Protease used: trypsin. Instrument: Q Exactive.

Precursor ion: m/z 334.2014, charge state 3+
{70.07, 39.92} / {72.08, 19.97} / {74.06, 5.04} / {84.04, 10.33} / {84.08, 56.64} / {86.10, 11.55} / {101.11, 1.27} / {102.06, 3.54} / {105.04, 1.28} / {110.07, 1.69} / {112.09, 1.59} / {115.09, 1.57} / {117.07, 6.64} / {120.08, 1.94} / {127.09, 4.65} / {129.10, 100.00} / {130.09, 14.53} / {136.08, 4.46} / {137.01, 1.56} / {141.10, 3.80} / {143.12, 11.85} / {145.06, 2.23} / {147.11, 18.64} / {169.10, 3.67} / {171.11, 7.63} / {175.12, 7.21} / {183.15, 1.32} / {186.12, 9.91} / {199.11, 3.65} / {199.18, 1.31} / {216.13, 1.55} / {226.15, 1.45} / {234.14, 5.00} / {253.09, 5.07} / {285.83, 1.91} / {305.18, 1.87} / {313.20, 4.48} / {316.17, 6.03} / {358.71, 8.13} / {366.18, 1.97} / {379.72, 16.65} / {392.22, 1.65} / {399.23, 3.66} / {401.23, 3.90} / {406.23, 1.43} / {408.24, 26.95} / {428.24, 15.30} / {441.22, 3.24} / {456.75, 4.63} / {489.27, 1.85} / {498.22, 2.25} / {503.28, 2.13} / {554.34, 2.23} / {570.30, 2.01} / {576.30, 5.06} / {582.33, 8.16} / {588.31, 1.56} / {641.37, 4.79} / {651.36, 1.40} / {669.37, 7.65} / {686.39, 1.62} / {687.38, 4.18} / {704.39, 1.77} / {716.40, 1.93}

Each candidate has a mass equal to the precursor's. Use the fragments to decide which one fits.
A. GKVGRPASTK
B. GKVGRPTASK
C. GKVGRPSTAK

Which one? B, GKVGRPTASK. Looking at matched b and y ions, we get 8 for A, 10 for B and 8 for C.

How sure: confident
Interpreted peaks: 70.07 = imm. P, 72.08 = imm. V, 74.06 = y_1²⁺, 84.08 = imm. K-NH3, 101.11 = imm. K, 112.09 = imm. R-NH3, 129.10 = y_1-H2O, 130.09 = y_1-NH3, 147.11 = y_1, 169.10 = b_2-NH3, 186.12 = b_2, 216.13 = y_2-H2O, 234.14 = y_2, 305.18 = y_3, 313.20 = int VGR, 358.71 = y_7²⁺, 399.23 = y_8-H2O²⁺, 406.23 = y_4, 408.24 = y_8²⁺, 503.28 = y_5, 641.37 = y_6-H2O, 716.40 = y_7